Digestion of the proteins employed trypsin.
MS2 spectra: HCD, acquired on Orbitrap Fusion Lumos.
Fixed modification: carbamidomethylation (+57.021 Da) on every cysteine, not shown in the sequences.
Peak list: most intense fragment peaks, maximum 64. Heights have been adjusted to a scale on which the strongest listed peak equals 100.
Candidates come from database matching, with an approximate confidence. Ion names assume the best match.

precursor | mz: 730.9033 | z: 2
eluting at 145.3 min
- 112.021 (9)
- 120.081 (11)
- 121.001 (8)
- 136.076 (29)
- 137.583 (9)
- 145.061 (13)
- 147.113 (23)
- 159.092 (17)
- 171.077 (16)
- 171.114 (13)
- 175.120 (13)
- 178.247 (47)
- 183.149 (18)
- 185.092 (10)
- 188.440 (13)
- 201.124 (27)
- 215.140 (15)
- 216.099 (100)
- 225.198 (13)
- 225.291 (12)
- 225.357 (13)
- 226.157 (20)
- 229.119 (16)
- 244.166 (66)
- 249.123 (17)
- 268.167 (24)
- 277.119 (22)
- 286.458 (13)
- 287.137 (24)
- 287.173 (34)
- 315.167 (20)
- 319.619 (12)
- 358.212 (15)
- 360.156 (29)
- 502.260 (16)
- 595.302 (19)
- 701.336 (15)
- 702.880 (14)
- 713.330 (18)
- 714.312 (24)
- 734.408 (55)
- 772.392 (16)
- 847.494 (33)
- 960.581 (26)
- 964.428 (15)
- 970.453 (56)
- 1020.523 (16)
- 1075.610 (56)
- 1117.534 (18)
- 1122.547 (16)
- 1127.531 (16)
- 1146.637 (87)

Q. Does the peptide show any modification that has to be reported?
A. Modifications to report: none.

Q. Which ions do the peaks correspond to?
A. b3 = 216.099, y10 = 1146.637, y2 = 244.166, y9 = 1075.610, y6 = 734.408, a4 = 287.173, y7 = 847.494, y8 = 960.581, y1 = 147.113, b4 = 315.167, y2-H2O = 226.157, b2 = 145.061, imm. F = 120.081

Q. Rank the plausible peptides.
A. SGAVADLLFETLPK
Assignment confidence: confident
Next best: none found

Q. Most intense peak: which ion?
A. For m/z 216.099, the assignment is b3: the first 3 residues (SGA), charge 1+.

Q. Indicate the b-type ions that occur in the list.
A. b2, b3 and b4.

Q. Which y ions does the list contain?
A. y1, y2, y6, y7, y8, y9 and y10.

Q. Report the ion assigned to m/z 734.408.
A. m/z 734.408, ion y6, the last 6 residues (FETLPK), charge 1+.